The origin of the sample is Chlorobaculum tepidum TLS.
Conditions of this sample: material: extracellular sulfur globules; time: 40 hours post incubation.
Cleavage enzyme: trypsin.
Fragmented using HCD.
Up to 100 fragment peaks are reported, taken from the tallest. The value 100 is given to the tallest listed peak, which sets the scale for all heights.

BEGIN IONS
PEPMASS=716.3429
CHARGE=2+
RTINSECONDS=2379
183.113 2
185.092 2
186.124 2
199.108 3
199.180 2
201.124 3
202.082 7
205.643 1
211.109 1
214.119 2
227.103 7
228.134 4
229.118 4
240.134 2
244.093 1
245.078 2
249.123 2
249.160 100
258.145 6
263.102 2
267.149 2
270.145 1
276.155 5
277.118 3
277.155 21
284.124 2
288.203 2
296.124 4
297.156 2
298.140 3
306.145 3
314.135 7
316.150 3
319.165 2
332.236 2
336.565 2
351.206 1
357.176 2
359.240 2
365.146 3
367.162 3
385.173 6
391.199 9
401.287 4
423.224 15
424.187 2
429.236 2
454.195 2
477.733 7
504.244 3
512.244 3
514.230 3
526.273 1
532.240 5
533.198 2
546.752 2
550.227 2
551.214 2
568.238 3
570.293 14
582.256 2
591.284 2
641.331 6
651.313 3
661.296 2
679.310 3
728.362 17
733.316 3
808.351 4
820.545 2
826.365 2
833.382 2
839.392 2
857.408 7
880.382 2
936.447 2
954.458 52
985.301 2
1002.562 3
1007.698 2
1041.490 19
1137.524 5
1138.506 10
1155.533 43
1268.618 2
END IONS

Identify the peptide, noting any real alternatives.
YINSPESAFFEK - 99%

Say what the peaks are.
m/z 185.092: internal SP
m/z 199.108: internal PE-CO
m/z 202.082: internal NS
m/z 227.103: internal PE
m/z 228.134: internal IN
m/z 249.123: internal FE-CO
m/z 249.160: a2
m/z 258.145: y2-H2O
m/z 276.155: y2
m/z 277.118: internal FE
m/z 277.155: b2
m/z 296.124: internal SPE-H2O
m/z 306.145: internal SAF
m/z 314.135: internal SPE
m/z 385.173: internal PESA
m/z 391.199: b3
m/z 423.224: y3
m/z 424.187: internal FFE
m/z 477.733: y8++
m/z 512.244: y9-H2O++
m/z 532.240: internal PESAF
m/z 570.293: y4
m/z 641.331: y5
m/z 679.310: internal PESAFF
m/z 728.362: y6
m/z 839.392: y7-H2O
m/z 857.408: y7
m/z 936.447: y8-H2O
m/z 954.458: y8
m/z 1041.490: y9
m/z 1137.524: y10-H2O
m/z 1155.533: y10
m/z 1268.618: y11

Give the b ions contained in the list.
b2 and b3.

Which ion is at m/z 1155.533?
Assignment for m/z 1155.533: y10, i.e. the last 10 residues (NSPESAFFEK), charge 1+.